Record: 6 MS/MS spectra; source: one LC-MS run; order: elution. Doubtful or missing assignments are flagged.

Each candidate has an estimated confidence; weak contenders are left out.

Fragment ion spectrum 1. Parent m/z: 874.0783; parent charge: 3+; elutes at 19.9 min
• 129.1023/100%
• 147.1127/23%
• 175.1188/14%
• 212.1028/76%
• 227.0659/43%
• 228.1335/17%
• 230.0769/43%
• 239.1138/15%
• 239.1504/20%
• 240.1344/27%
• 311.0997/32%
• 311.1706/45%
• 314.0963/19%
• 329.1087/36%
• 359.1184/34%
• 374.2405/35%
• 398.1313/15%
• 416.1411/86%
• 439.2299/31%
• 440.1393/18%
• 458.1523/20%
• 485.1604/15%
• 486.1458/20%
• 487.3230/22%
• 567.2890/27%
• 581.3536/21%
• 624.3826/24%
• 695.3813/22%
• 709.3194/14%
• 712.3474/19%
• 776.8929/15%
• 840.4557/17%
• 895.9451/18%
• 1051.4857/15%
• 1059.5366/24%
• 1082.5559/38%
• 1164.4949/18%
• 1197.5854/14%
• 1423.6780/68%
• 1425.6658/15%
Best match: (ac)-SDNGSPNVQQKPEDGGQSEHLNIK, high, 90%
PTMs: acetylation on the N-terminus | Calculated monoisotopic mass: 2619.2161 Da | Neutral mass: 2619.213 Da
Peak labels: 147.1127 y1; 374.2405 y3; 487.3230 y4; 624.3826 y5; 840.4557 y7; 1082.5559 y10; 1197.5854 y11; 1423.6780 y13; 712.3474 y13(2+); 1059.5366 y19(2+); 359.1184 b3; 416.1411 b4; 129.1023 y1-18; 895.9451 y16-17(2+); 227.0659 b2-18; 398.1313 b4-18; 485.1604 b5-18; 486.1458 b5-17; 212.1028 internal PN; 228.1335 internal VQ; 230.0769 internal DN; 311.1706 internal PNV; 439.2299 internal PNVQ; 567.2890 internal PNVQQ; 695.3813 internal PNVQQK

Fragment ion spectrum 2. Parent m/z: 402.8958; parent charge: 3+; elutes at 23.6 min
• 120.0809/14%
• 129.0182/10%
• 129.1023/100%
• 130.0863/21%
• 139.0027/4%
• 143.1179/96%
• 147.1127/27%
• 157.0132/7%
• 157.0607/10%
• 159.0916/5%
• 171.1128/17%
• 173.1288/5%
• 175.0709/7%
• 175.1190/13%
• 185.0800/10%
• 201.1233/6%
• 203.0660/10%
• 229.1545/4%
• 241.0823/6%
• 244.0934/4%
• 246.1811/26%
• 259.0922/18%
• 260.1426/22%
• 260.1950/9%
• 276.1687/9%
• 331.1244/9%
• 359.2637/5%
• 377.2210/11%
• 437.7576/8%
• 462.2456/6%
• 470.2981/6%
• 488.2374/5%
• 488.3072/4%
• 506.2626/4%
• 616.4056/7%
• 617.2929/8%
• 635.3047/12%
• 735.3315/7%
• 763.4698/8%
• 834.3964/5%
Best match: ISDQFKEVLK, very high, 99%
PTMs: none | Calculated monoisotopic mass: 1205.6656 Da | Neutral mass: 1205.666 Da
Peak labels: 147.1127 y1; 260.1950 y2; 359.2637 y3; 488.3072 y4; 616.4056 y5; 763.4698 y6; 201.1233 b2; 129.1023 y1-18; 130.0863 y1-17; 470.2981 y4-18; 437.7576 y7-17(2+); 173.1288 a2; 331.1244 internal SDQ; 120.0809 F immonium

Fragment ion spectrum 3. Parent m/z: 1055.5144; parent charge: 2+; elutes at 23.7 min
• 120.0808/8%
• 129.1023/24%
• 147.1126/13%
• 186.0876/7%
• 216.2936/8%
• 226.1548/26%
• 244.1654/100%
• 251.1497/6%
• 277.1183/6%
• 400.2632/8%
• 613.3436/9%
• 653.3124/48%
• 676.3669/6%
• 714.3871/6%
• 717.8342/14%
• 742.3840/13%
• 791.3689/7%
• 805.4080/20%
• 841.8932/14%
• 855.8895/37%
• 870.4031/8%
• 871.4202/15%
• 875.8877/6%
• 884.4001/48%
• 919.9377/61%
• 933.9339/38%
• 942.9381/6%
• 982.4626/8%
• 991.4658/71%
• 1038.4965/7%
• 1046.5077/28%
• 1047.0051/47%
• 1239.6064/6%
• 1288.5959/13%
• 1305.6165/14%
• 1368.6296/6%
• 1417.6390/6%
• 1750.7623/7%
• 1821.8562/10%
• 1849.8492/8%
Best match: GGALTGREERYDEFEGVPK, very high, 99%
PTMs: none | Calculated monoisotopic mass: 2109.0127 Da | Neutral mass: 2109.014 Da
Peak labels: 147.1126 y1; 244.1654 y2; 676.3669 y6; 805.4080 y7; 1239.6064 y10; 186.0876 b3; 613.3436 b7; 742.3840 b8; 871.4202 b9; 1305.6165 b12; 653.3124 b12(2+); 717.8342 b13(2+); 791.3689 b14(2+); 855.8895 b15(2+); 884.4001 b16(2+); 933.9339 b17(2+); 982.4626 b18(2+); 129.1023 y1-18; 226.1548 y2-18; 1288.5959 b12-17; 1417.6390 b13-17; 1750.7623 b16-17; 875.8877 b16-17(2+); 1849.8492 b17-17; 714.3871 a8; 1046.5077 precursor-18(2+); 1047.0051 precursor-17(2+); 277.1183 internal EF; 120.0808 F immonium

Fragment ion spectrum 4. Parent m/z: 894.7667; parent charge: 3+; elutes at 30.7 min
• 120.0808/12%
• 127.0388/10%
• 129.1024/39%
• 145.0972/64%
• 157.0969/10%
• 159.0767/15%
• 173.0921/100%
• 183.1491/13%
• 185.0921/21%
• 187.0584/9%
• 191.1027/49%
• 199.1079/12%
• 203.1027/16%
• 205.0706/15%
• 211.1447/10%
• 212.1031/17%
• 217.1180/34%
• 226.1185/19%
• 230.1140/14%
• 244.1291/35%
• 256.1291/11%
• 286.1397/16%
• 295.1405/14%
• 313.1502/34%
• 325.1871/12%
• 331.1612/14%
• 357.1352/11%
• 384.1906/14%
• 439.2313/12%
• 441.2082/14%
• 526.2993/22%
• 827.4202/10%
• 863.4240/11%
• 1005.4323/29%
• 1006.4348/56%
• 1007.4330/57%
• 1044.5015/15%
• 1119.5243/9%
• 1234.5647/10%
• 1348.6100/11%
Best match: TAASAGVENKDLAQGGDSKFSALGDTTA, low, 60%
Neutral mass: 2681.278 Da
Peak labels: 191.1027 y2; 173.0921 b2; 244.1291 b3; 331.1612 b4; 1044.5015 b11; 226.1185 b3-18; 313.1502 b4-18; 384.1906 b5-18; 441.2082 b6-18; 145.0972 a2; 129.1024 internal GV-28; 157.0969 internal GV; 159.0767 internal AS; 185.0921 internal TT-18; 203.1027 internal TT; 212.1031 internal AAS-18; 230.1140 internal AAS; 286.1397 internal GVE; 120.0808 F immonium

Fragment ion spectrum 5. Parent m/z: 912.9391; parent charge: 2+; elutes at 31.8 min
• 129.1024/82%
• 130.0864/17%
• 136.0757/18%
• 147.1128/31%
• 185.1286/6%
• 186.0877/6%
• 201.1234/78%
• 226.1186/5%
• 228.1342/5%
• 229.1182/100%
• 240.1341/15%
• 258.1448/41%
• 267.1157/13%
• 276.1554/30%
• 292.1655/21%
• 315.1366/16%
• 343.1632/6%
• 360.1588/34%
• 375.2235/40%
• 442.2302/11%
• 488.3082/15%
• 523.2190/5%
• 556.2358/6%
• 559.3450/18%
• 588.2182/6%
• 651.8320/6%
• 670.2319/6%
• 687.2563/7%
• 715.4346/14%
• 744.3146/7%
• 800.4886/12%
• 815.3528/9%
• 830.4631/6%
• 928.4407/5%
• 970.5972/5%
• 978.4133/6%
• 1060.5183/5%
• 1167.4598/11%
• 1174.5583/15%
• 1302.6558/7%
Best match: DIMYKNDDDGVAIVEK, very high, 99%
PTMs: none | Calculated monoisotopic mass: 1823.8611 Da | Neutral mass: 1823.864 Da
Peak labels: 147.1128 y1; 276.1554 y2; 375.2235 y3; 488.3082 y4; 559.3450 y5; 715.4346 y7; 830.4631 y8; 1060.5183 y10; 1174.5583 y11; 1302.6558 y12; 651.8320 y12(2+); 229.1182 b2; 360.1588 b3; 523.2190 b4; 1167.4598 b10; 129.1024 y1-18; 130.0864 y1-17; 258.1448 y2-18; 201.1234 a2; 185.1286 internal AI; 228.1342 internal GVA; 292.1655 internal YK; 343.1632 internal DGVA; 136.0757 Y immonium

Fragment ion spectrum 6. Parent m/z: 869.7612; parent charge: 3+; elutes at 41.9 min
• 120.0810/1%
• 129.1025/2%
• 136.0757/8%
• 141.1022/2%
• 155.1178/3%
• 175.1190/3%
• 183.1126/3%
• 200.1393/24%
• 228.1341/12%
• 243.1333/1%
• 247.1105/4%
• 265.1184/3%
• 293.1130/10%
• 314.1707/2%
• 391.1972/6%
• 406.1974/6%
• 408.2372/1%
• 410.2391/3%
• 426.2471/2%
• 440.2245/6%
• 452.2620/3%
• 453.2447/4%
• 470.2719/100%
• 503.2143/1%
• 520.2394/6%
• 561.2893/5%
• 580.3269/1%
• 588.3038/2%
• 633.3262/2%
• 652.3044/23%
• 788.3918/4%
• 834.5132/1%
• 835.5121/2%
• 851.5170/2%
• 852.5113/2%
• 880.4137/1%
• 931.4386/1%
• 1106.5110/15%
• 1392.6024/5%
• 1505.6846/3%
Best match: NIYELLGNDPELDPDRPADPPTR, high, 90%
PTMs: none | Calculated monoisotopic mass: 2606.2613 Da | Neutral mass: 2606.262 Da
Peak labels: 175.1190 y1; 470.2719 y4; 561.2893 y10(2+); 788.3918 y14(2+); 931.4386 y17(2+); 228.1341 b2; 391.1972 b3; 520.2394 b4; 633.3262 b5; 452.2620 y4-18; 453.2447 y4-17; 503.2143 b4-17; 200.1393 a2; 243.1333 internal EL; 265.1184 internal YE-28; 293.1130 internal YE; 406.1974 internal IYE; 440.2245 internal DRPA; 652.3044 internal PDRPAD; 136.0757 Y immonium

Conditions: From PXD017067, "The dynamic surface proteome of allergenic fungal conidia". The study profiles surface-exposed and secreted proteins of allergenic fungal conidia by trypsin shaving, comparing the Aspergillus fumigatus surface proteome across growth temperatures and germination stages, and extends the comparison to Alternaria alternata, Penicillium rubens and Cladosporium herbarum. Proteins were digested with trypsin. Acquisition was done on Q Exactive.